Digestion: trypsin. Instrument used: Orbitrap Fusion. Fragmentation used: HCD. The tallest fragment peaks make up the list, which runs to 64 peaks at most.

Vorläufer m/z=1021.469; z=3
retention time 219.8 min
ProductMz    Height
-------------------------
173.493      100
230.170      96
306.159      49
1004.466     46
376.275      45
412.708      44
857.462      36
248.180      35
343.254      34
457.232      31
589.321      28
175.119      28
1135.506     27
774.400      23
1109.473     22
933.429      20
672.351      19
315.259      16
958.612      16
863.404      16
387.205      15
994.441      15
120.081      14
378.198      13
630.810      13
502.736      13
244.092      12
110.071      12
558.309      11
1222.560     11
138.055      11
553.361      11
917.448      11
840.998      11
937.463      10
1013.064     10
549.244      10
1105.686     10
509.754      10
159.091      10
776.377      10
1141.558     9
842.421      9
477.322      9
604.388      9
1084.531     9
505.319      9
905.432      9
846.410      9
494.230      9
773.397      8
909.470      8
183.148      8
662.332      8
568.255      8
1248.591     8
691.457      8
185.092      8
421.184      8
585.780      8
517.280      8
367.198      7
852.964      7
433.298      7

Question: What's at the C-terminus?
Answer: The residue is arginine (R).

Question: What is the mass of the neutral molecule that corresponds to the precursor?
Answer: It comes to 3061.385 Da, via (m/z − 1.00728) × 3.

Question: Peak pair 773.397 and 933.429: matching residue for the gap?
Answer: For a gap of 160.032, the match is cysteine (C) with carbamidomethylation, with residue mass 160.031.

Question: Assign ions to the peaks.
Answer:
175.12 → y1 +R
306.16 → y2 +M
421.18 → y3 +D
549.24 → y4 +Q
662.33 → y5 +I
776.38 → y6 +N
863.40 → y7 +S
994.44 → y8 +M
1109.47 → y9 +D
1222.56 → y10 +I
558.31 → b3 +[TMT6plex]-EAQ
672.35 → b4 +N
773.40 → b5 +T
933.43 → b6 +C[Carbamidomethyl]
1004.47 → b7 +A
1135.51 → b8 +M
1248.59 → b9 +L
905.43 → a6
120.08 → F immonium
230.17 → tag ion

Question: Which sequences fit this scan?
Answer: [TMT6plex]-EAQNTC[Carbamidomethyl]AMLTTFNEIDMSNIQDMR (0.99)
Probable second peptide in the scan: [TMT6plex]-IMDANYFGPITLTK[TMT6plex] (2+), giving y1 376.28, y2 477.32, b3 589.32, y4 691.46, b5 774.40, b6 937.46, y7 958.61, b7 1084.53, y8 1105.69, b8 1141.56